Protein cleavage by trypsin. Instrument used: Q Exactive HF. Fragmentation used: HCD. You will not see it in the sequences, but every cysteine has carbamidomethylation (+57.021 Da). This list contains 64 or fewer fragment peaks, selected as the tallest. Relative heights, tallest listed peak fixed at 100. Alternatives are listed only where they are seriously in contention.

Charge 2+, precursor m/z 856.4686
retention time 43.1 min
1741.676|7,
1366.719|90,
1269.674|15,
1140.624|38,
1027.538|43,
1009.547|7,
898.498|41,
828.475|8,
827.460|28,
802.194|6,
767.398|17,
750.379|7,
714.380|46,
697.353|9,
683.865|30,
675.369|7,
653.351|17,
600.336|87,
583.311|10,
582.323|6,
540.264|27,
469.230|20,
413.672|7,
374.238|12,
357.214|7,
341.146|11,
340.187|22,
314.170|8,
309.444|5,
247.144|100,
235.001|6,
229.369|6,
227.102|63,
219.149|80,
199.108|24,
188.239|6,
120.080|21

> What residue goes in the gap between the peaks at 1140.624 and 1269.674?
The difference is 129.050, which corresponds to glutamate (E), residue mass 129.043.

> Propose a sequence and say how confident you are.
FVVPELEALNPENLK
Estimated confidence: 99%
Could also be: none close

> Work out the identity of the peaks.
120.08 -> Imm-F; 199.11 -> int. PE-CO; 219.15 -> a2; 227.10 -> int. PE; 247.14 -> b2; 314.17 -> int. LEA; 340.19 -> int. PEL; 341.15 -> int. NPE; 357.21 -> y3-NH3; 374.24 -> y3; 469.23 -> int. PELE; 540.26 -> int. PELEA; 582.32 -> y5-H2O; 583.31 -> y5-NH3; 600.34 -> y5; 653.35 -> int. PELEAL; 683.87 -> y12++; 697.35 -> y6-NH3; 714.38 -> y6; 827.46 -> y7; 898.50 -> y8; 1027.54 -> y9; 1140.62 -> y10; 1269.67 -> y11; 1366.72 -> y12

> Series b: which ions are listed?
b2.

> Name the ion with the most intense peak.
m/z 247.144 corresponds to b2, i.e. the first 2 residues (FV), charge 1+.

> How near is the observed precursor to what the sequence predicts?
Theoretical m/z = 856.4669, thus error = +2.0 ppm.

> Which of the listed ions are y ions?
y3, y5, y6, y7, y8, y9, y10, y11 and y12.